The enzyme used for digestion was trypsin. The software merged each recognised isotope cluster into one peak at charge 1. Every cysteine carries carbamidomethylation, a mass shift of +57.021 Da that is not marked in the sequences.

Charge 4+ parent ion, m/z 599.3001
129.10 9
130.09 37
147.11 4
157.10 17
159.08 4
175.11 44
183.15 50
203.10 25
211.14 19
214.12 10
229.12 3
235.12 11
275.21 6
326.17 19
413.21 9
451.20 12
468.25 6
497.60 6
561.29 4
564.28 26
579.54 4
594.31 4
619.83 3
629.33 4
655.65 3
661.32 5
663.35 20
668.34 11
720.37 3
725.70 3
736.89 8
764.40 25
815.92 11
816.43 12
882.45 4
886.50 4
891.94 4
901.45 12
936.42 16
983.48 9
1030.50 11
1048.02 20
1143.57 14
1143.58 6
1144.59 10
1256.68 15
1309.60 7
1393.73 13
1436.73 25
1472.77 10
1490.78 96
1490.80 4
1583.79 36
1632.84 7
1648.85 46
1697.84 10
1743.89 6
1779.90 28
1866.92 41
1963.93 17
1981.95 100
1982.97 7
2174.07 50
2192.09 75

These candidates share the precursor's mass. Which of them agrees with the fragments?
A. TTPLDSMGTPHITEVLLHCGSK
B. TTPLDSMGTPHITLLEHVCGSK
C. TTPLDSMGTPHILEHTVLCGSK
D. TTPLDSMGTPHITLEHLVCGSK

Choose C, TTPLDSMGTPHILEHTVLCGSK. How many b and y ions match? 15 for A, 15 for B, 20 for C and 16 for D.

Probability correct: 0.99
Matched peaks:
m/z 129.10: y1-H2O
m/z 130.09: y1-NH3
m/z 147.11: y1
m/z 159.08: internal GT
m/z 175.11: a2
m/z 183.15: internal PL-CO
m/z 203.10: b2
m/z 211.14: internal PL
m/z 229.12: internal LD
m/z 235.12: internal PH
m/z 326.17: internal PLD
m/z 413.21: internal PLDS
m/z 451.20: y4
m/z 497.60: y13^3+
m/z 564.28: y5
m/z 619.83: y11-H2O^2+
m/z 661.32: y18^3+
m/z 663.35: y6
m/z 736.89: y13-H2O^2+
m/z 764.40: y7
m/z 815.92: y15-H2O^2+
m/z 816.43: y15-NH3^2+
m/z 901.45: y8
m/z 1030.50: y9
m/z 1048.02: y19^2+
m/z 1143.58: y10
m/z 1256.68: y11
m/z 1393.73: y12
m/z 1472.77: y13-H2O
m/z 1490.78: y13
m/z 1648.85: y15
m/z 1779.90: y16
m/z 1866.92: y17
m/z 1963.93: y18-H2O
m/z 1981.95: y18
m/z 2174.07: y20-H2O
m/z 2192.09: y20